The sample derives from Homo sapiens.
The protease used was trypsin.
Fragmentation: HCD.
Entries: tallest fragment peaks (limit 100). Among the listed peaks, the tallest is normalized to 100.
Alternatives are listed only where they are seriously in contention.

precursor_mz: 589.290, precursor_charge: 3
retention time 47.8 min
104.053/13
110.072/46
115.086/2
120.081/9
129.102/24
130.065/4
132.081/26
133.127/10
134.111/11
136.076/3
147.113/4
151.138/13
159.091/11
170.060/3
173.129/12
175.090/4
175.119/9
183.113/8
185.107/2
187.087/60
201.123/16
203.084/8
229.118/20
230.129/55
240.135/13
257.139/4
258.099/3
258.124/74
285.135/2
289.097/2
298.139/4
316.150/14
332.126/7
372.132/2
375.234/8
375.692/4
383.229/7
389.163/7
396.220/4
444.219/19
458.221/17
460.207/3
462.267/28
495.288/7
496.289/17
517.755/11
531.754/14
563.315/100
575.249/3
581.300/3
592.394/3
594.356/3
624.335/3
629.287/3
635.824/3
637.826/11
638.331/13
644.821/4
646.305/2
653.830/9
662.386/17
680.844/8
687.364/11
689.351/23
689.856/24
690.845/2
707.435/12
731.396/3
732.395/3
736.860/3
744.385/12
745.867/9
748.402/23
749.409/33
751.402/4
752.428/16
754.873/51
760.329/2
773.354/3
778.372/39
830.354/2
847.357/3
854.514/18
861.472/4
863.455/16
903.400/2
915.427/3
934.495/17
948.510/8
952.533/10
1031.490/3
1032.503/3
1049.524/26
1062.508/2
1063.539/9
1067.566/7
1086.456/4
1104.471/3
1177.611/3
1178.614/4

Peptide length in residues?
It has 16 residues.

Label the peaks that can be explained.
175.119 y1 +R; 375.234 y3 +SL; 462.267 y4 +S; 563.315 y5 +T; 662.386 y6 +V; 749.409 y7 +S; 863.455 y8 +N; 934.495 y9 +A; 1049.524 y10 +D; 1177.611 y11 +K; 653.830 y12++ +E; 689.351 y13++ +A; 754.873 y14++ +M; 258.124 b2 +AW; 389.163 b3 +M; 460.207 b4 +A; 903.400 b8; 1104.471 b10 +NS; 731.396 y7-H2O; 732.395 y7-NH3; 1032.503 y10-NH3; 644.821 y12-H2O++; 680.844 y13-NH3++; 745.867 y14-H2O++; 1086.456 b10-H2O; 230.129 a2; 173.129 VT-CO internal; 175.090 MA-CO internal; 183.113 VT-H2O internal; 201.123 VT internal; 203.084 MA internal; 332.126 MAE internal; 104.053 imm(M); 159.091 imm(W); 689.856 y13++ 13C; 1178.614 y11 13C

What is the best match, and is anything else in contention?
  AWMAEKDANSVTSSLR (99%)

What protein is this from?
eIF5-mimic protein 1 (BZW2, Q9Y6E2), residues 193 to 208.